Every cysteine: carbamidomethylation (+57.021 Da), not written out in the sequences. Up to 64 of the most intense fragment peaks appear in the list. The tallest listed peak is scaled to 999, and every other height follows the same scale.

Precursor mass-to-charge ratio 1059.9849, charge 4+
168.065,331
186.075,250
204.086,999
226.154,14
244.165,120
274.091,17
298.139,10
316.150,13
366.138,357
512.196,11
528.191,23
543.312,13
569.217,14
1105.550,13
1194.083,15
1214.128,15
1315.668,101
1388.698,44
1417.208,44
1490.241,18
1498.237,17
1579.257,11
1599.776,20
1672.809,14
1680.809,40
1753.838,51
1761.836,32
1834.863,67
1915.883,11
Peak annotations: no assignments
Match: no peptide assigned

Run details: Digestion enzyme: trypsin. For these spectra the fragmentation method was HCD.